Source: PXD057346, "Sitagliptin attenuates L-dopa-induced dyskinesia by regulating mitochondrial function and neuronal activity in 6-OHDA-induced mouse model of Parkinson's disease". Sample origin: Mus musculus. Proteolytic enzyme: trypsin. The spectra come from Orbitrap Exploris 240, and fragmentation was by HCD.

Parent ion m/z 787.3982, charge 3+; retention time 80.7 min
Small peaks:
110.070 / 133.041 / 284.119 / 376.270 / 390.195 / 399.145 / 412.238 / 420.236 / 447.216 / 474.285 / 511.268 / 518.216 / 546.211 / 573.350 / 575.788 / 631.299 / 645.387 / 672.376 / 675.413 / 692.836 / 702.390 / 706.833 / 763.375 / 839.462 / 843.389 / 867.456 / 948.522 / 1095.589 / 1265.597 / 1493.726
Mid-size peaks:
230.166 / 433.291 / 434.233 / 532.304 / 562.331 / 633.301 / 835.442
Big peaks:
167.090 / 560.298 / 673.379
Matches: {"(+229.16)-C(+57.02)GIIH(+57.02)PGEDFLC(+57.02)LEGK(+229.16)": 0.45, "(+229.16)-C(+57.02)GILH(+57.02)PGEDFLC(+57.02)LEGK(+229.16)": 0.45}
The I/L forms fit the peaks equally well.
Peak labels for the leading candidate:
110.070  immonium H
133.041  immonium C(cam)
230.166  intact tag
284.119  PGE internal
376.270  y1
390.195  b1
399.145  PGED internal
433.291  y2
434.233  b5²⁺
447.216  b2
511.268  b7²⁺
532.304  a3
546.211  PGEDF internal
560.298  b3
562.331  y3
575.788  b8²⁺
633.301  b9²⁺
645.387  a4
673.379  b4
675.413  y4
706.833  b10²⁺
763.375  b11²⁺
835.442  y5
839.462  a5
843.389  b12²⁺
867.456  b5
948.522  y6
1095.589  y7
1265.597  b9
1493.726  y11